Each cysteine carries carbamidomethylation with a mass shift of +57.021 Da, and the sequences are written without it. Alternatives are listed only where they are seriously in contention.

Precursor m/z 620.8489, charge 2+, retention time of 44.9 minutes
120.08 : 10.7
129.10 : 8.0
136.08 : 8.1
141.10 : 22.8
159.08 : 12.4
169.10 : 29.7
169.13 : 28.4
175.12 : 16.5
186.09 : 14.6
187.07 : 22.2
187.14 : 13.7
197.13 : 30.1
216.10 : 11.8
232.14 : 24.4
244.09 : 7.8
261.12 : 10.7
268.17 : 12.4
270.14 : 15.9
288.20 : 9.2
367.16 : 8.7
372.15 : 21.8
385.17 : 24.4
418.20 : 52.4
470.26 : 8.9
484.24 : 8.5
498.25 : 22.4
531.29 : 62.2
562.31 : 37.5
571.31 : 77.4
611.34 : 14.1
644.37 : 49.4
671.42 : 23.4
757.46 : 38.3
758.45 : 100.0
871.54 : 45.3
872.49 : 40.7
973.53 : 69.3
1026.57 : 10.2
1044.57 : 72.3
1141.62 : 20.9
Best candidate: VPATN[Deamidated]LILGEGR - very high
Theoretical neutral mass: 1239.6823 Da
Explained intensity: 74%
Protein's organism: Homo sapiens
Observed mass: 1239.683 Da
Order not fixed by the main ion series: G9-E10
Assignments:
120.08 : 10.7 <none>
129.10 : 8.0 <none>
136.08 : 8.1 <none>
141.10 : 22.8 <PA-CO internal>
159.08 : 12.4 <GE-CO internal>
169.10 : 29.7 <PA internal>
169.13 : 28.4 <a2>
175.12 : 16.5 <y1>
186.09 : 14.6 <none>
187.07 : 22.2 <GE internal>
187.14 : 13.7 <none>
197.13 : 30.1 <b2>
216.10 : 11.8 <none>
232.14 : 24.4 <y2>
244.09 : 7.8 <GEG internal>
261.12 : 10.7 <none>
268.17 : 12.4 <b3>
270.14 : 15.9 <PAT internal>
288.20 : 9.2 <none>
367.16 : 8.7 <none>
372.15 : 21.8 <none>
385.17 : 24.4 <PATN[Deamidated] internal>
418.20 : 52.4 <y4>
470.26 : 8.9 <none>
484.24 : 8.5 <b5>
498.25 : 22.4 <PATN[Deamidated]L internal>
531.29 : 62.2 <y5>
562.31 : 37.5 <y11-H2O++>
571.31 : 77.4 <y11++>
611.34 : 14.1 <PATN[Deamidated]LI internal>
644.37 : 49.4 <y6>
671.42 : 23.4 <none>
757.46 : 38.3 <y7>
758.45 : 100.0 <none>
871.54 : 45.3 <none>
872.49 : 40.7 <y8>
973.53 : 69.3 <y9>
1026.57 : 10.2 <y10-H2O>
1044.57 : 72.3 <y10>
1141.62 : 20.9 <y11>

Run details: Species of origin: Homo sapiens. Proteins were cut into peptides with trypsin. Frag. method: HCD.